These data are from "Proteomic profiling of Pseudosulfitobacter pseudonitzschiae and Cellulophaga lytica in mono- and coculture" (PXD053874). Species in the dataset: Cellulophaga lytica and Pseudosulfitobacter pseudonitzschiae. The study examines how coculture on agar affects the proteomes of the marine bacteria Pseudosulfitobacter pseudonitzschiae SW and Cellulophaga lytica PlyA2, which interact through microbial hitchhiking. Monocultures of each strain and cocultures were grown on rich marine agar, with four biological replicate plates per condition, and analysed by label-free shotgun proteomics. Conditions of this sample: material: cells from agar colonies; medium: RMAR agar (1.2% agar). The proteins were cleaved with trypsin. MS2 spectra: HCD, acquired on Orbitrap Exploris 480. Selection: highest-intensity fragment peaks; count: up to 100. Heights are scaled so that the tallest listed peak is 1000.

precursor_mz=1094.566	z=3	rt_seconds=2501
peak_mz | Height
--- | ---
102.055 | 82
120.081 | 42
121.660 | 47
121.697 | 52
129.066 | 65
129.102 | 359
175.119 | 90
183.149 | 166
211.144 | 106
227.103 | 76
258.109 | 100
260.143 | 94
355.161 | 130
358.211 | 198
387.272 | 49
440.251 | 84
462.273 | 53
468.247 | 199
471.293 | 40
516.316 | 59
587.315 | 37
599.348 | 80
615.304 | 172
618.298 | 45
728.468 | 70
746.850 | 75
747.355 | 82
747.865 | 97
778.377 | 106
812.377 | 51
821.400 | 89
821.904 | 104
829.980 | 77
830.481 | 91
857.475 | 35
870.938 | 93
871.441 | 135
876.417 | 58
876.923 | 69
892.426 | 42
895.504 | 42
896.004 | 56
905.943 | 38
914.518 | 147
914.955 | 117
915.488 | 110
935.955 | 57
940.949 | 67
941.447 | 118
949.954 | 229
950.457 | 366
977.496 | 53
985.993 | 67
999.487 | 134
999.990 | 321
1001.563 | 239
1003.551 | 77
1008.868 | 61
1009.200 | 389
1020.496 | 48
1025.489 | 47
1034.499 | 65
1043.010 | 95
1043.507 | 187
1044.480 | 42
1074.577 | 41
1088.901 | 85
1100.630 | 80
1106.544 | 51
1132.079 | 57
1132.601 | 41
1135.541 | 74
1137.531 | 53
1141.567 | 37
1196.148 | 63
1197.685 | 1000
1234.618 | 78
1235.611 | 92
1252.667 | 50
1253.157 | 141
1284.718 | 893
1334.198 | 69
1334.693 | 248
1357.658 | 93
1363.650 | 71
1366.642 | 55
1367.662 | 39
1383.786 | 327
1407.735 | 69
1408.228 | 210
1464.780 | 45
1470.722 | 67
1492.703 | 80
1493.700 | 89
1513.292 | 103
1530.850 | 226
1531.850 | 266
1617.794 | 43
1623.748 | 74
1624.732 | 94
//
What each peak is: 175.119 is y1 +R, 387.272 is y3 +IV, 516.316 is y4 +E, 728.468 is y6 +LV, 914.518 is y8 +GE, 1001.563 is y9 +S, 1100.630 is y10 +V, 1197.685 is y11 +P, 599.348 is y11^2, 1284.718 is y12 +S, 1383.786 is y13 +V, 1530.850 is y14 +F, 829.980 is y15^2 +K, 895.504 is y16^2 +M, 1252.667 is y22^2, 1334.198 is y23^2 +Y, 1407.735 is y24^2 +F, 1008.868 is y26^3 +PI, 129.066 is b2 +AG, 258.109 is b3 +E, 355.161 is b4 +P, 468.247 is b5 +I, 615.304 is b6 +F, 778.377 is b7 +Y, 892.426 is b8 +N, 1135.541 is b10 +KD, 1234.618 is b11 +V, 1363.650 is b12 +E, 1492.703 is b13 +E, 746.850 is b13^2, 1623.748 is b14 +M, 812.377 is b14^2, 876.417 is b15^2 +K, 949.954 is b16^2 +F, 999.487 is b17^2 +V, 1043.010 is b18^2 +S, 940.949 is b16-18^2, 941.447 is b16-17^2, 1034.499 is b18-17^2, 440.251 is a5, 1088.901 is prec-17^3, 183.149 is internal PI-28, 211.144 is internal PI, 227.103 is internal EP, 260.143 is internal MK, 462.273 is internal KFVS, 102.055 is imm. E, 120.081 is imm. F, 747.355 is b13^2 M+1, 830.481 is y15^2 M+1, 876.923 is b15^2 M+1, 896.004 is y16^2 M+1, 950.457 is b16^2 M+1, 1043.507 is b18^2 M+1, 1235.611 is b11 M+1, 1408.228 is y24^2 M+1, 1493.700 is b13 M+1, 1531.850 is y14 M+1
Best match: AGEPIFYNKDVEEMKFVSPVSGELVEIVR (99%)
Formula: C149H233N35O46S | Monoisotopic mass: 3280.6690 Da | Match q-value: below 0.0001 | From protein: Na(+)-translocating NADH-quinone reductase subunit A (nqrA, F0RB65) | Species: Cellulophaga lytica
Apparently also in the isolation window: DTSVGLFLGDTDGNDVLLPNK/2 at m/z 1095.56, with 358.211 is y3, 471.293 is y4, 1106.544 is b11, 1357.658 is y13